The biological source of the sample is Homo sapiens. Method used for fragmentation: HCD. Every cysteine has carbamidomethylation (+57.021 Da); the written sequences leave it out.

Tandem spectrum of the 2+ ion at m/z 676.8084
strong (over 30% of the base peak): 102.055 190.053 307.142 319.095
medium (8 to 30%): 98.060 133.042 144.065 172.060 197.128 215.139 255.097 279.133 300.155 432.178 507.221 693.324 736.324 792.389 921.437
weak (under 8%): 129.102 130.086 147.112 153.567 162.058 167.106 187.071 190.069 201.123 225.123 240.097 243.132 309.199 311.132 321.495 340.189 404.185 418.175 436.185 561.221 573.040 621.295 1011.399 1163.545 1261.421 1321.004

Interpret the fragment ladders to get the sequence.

The precursor ion (m/z 676.8084, charge 2+) has a neutral mass of 1351.602 Da.

We read the y series from the C-terminus, starting from water plus a proton (19.018):
y1 147.112: +128.094 = K
y2 307.142: +160.030 = C(+57.02)
y3 436.185: +129.043 = E
y4 507.221: +71.036 = A
y6 693.324: +186.103 = possibly S + V
y7 792.389: +99.065 = V
y8 921.437: +129.048 = E
From the last y ion up to MH+: 431.17 = a gap (residues unknown)

From the N-terminus, the b series, with one proton (1.007) as its origin:
b1 190.053: +189.046 = M(+15.99) with the terminal +42.01
b2 319.095: +129.042 = E
b3 432.178: +113.083 = L/I
b4 561.221: +129.043 = E

These steps get as far as (+42.01)-M(+15.99)ELEV{186.103}AECK, leaving the gaps open. Leu and Ile weigh the same, so both are written L.

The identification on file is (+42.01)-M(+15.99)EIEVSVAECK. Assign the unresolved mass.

Gap 186.103 -> SV (186.100)
The whole peptide comes to 1351.600 Da, against 1351.602 measured.

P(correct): 0.99
Fragment matches:
Imm-E: 102.055
y1-18: 129.102
y1-17: 130.086
Imm-C(cam): 133.042
y1: 147.112
a1: 162.058
b1: 190.053
EI-28 internal: 215.139
EI-18 internal: 225.123
EI internal: 243.132
b2-64: 255.097
VAE internal: 300.155
y2: 307.142
b2: 319.095
a3: 404.185
y3-18: 418.175
b3: 432.178
y3: 436.185
y4: 507.221
b4: 561.221
y6: 693.324
y7: 792.389
y8: 921.437